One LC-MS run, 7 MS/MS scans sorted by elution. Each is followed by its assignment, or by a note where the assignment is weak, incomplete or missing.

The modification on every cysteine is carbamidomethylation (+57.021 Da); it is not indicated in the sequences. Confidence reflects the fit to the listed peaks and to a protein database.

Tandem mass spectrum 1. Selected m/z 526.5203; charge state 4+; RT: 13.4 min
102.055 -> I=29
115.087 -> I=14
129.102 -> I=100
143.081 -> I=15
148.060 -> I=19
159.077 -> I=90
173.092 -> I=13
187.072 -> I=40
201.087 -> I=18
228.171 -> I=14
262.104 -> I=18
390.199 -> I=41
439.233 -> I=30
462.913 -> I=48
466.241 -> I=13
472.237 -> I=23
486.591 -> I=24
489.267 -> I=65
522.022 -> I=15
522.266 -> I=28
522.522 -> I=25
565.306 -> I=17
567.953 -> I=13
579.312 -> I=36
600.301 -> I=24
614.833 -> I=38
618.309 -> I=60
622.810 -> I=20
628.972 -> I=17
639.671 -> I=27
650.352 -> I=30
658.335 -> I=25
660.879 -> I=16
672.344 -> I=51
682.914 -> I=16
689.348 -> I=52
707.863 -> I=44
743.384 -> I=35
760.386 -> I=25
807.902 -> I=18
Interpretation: DATEKGGEKKEAVAAEVKNE, 90%
Marked peaks: imm(E) at 102.06, internal-AA-CO at 115.09, internal-AA at 143.08, y1 at 148.06, a2 at 159.08, internal-AT at 173.09, b2 at 187.07, internal-EA at 201.09, internal-VK at 228.17, y2 at 262.10, y3 at 390.20, y4 at 489.27, prec-H2O++++ at 522.02, prec-NH3++++ at 522.27, y5-H2O at 600.30, y5 at 618.31, b12++ at 622.81, y18+++ at 639.67, b13++ at 672.34, y6 at 689.35, b14++ at 707.86, b15++ at 743.38, y7 at 760.39, b16++ at 807.90

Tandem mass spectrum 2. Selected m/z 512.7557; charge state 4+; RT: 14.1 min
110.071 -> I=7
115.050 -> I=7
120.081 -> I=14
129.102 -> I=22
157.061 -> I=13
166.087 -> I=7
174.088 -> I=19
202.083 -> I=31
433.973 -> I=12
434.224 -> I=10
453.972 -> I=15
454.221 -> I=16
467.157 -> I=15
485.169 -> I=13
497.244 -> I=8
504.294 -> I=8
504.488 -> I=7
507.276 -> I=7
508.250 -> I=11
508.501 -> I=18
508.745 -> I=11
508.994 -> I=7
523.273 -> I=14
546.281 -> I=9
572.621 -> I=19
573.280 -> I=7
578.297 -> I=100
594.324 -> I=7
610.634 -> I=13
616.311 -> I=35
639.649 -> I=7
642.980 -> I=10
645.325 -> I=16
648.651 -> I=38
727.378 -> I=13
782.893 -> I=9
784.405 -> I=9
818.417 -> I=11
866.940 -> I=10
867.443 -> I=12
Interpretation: NSNPAMAPRERKAGCKNF, 90%
Marked peaks: imm(F) at 120.08, y1 at 166.09, a2 at 174.09, b2 at 202.08, y15++++ at 433.97, y15++++ isotope at 434.22, prec-H2O++++ at 508.25, prec-NH3++++ at 508.50, y9-H2O++ at 546.28, y15+++ at 578.30, y16+++ at 616.31, y17+++ at 645.33, y13++ at 782.89, y14++ at 818.42, y15++ at 866.94, y15++ isotope at 867.44

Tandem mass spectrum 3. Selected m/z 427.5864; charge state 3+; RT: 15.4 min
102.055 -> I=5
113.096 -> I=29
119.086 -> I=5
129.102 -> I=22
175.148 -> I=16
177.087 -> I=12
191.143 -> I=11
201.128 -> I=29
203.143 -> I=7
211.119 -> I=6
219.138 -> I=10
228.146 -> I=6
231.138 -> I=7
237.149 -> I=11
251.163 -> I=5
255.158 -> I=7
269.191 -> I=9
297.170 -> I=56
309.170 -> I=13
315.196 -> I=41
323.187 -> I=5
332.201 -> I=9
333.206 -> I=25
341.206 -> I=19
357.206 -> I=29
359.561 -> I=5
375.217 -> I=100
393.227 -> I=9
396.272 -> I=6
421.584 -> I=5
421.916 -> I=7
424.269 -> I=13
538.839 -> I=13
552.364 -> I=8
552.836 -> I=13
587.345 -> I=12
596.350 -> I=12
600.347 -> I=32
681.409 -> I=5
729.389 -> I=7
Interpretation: ARPVKEPRGLSA, 99%
Marked peaks: imm(E) at 102.06, y2 at 177.09, b2-NH3 at 211.12, b2 at 228.15, b6-H2O++ at 332.20, b6++ at 341.21, a4 at 396.27, prec-H2O+++ at 421.58, prec-NH3+++ at 421.92, b4 at 424.27, b5 at 552.36, b10++ at 552.84, b11-H2O++ at 587.35, b11++ at 596.35, y6 at 600.35, b6 at 681.41, y7 at 729.39

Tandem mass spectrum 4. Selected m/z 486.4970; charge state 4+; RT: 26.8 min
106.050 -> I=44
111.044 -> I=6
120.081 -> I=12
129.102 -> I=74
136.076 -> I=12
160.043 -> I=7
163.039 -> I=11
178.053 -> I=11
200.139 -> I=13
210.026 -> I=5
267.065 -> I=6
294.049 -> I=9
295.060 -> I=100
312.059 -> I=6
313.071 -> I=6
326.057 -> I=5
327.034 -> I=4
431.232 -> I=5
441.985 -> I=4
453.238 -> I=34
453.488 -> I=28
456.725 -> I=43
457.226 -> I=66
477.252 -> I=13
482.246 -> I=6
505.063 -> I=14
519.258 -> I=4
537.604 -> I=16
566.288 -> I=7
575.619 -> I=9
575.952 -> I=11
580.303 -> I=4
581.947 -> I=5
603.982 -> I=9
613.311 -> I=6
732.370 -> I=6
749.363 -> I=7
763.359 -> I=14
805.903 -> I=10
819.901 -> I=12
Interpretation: AKFGDYNKEVHKSGYLS, 90%
Marked peaks: y1 at 106.05, imm(F) at 120.08, imm(Y) at 136.08, b2 at 200.14, prec-NH3++++ at 482.25, b5 at 519.26, b15+++ at 575.62, b15+++ isotope at 575.95, y15+++ at 581.95, b16+++ at 613.31

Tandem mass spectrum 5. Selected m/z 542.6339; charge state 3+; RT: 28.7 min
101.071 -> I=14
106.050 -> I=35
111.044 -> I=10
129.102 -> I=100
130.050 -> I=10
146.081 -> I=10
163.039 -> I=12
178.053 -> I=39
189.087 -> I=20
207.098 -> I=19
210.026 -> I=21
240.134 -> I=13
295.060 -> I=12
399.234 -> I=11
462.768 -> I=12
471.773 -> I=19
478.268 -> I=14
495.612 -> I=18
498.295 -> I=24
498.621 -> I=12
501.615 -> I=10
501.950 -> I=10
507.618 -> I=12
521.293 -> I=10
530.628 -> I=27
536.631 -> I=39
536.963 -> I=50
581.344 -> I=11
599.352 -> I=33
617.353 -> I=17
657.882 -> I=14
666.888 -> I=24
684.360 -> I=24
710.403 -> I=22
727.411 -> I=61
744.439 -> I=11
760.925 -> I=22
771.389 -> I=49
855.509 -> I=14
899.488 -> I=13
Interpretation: [Acetyl]-SIRVTQKSYKVSTS, 99%
Marked peaks: imm(Q) at 101.07, y1 at 106.05, b1 at 130.05, y2-H2O at 189.09, y2 at 207.10, b3 at 399.23, b8-H2O++ at 462.77, b8++ at 471.77, internal-SYKV at 478.27, y5 at 521.29, prec-H2O+++ at 536.63, prec-NH3+++ at 536.96, b5-H2O at 581.34, b5 at 599.35, b10++ at 617.35, b11-H2O++ at 657.88, b11++ at 666.89, y6 at 684.36, b12++ at 710.40, b6 at 727.41, b13++ at 760.93, y7 at 771.39, b7 at 855.51, y8 at 899.49

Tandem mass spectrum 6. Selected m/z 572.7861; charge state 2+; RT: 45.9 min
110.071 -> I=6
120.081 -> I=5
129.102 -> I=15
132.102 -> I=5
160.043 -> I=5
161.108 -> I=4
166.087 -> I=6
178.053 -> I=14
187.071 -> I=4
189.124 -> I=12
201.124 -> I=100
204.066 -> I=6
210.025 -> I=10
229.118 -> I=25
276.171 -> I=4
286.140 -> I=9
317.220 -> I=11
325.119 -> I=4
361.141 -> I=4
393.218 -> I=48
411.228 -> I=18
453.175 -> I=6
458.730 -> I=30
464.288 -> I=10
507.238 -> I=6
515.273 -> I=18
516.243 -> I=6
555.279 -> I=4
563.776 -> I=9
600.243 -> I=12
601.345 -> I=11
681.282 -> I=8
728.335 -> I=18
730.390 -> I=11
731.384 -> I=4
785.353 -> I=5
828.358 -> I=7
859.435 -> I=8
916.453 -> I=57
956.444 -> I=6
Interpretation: DLGEEHFKGL, 99%
Marked peaks: imm(H) at 110.07, imm(F) at 120.08, y1 at 132.10, internal-GE at 187.07, y2 at 189.12, a2 at 201.12, b2 at 229.12, internal-FK at 276.17, b3 at 286.14, y3 at 317.22, internal-GEEH at 453.18, y8++ at 458.73, y4 at 464.29, b9++ at 507.24, y9++ at 515.27, prec-H2O++ at 563.78, y5 at 601.35, b6 at 681.28, y6 at 730.39, b7 at 828.36, y7 at 859.44, y8 at 916.45, b8 at 956.44

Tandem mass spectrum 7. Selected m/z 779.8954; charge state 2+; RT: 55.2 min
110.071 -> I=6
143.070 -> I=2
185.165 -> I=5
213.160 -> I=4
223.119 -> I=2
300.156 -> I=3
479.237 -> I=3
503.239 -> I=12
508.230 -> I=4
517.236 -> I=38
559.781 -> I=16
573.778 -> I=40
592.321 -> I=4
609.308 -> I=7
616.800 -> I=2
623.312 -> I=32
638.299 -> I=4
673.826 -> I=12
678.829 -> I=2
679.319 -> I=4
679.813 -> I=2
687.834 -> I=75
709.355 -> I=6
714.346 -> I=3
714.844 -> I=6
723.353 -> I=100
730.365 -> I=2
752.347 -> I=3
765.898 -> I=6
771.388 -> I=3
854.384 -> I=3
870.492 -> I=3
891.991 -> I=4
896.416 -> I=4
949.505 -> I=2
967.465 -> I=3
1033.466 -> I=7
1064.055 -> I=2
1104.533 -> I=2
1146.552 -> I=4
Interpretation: no peptide assigned

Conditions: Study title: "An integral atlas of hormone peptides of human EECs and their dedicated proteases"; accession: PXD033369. The material is from Homo sapiens. Human ileum-derived organoids with doxycycline-inducible NEUROG3 were differentiated into enteroendocrine cells to study prohormone processing. CRISPR-Cas9 knockouts of hormone-processing proteases (PCSK1, PCSK2, PCSK1/PCSK2, CPE, CPB1 and others) were compared with parental and wild-type sibling clones by peptidomics of intracellular lysates and stimulated secretomes, in technical triplicates. Recorded for this sample: genotype: CPE knockout. Protease treatment was omitted before the peptides were measured. What were the spectra measured on? Orbitrap Exploris 480.